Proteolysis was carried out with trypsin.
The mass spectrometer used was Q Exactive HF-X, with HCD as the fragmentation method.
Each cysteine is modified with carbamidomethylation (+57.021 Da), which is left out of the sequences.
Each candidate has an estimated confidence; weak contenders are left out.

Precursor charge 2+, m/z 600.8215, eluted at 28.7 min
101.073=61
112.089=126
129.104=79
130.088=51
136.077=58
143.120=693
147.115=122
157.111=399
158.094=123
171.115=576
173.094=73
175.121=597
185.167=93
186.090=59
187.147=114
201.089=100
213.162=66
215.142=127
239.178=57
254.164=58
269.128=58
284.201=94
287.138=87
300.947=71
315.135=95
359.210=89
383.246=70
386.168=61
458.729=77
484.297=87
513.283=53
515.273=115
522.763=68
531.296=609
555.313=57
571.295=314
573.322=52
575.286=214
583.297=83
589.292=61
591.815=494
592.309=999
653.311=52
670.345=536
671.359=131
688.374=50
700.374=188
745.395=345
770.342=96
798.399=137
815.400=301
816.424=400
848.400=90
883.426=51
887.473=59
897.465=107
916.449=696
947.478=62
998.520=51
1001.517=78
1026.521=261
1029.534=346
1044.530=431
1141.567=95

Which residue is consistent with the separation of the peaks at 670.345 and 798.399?
The separation is 128.054, consistent with glutamine (Q) at residue mass 128.059.

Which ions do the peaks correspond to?
y1 +R 175.121
y4 +QVE 531.296
y7 +AMD 848.400
y8 +V 947.478
y9 +P 1044.530
y9^2 522.763
b2 +RP 254.164
b5 +VAM 555.313
b6 +D 670.345
b7 +Q 798.399
b8 +V 897.465
b9 +E 1026.521
y1-H2O 157.111
y1-NH3 158.094
y2-NH3 287.138
y4-H2O 513.283
b6-NH3 653.311
a9 998.520
p-H2O^2 591.815
p-NH3^2 592.309
immonium Q 101.073
immonium R-NH3 112.089

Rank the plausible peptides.
RPVAMDQVER
Match confidence: 99%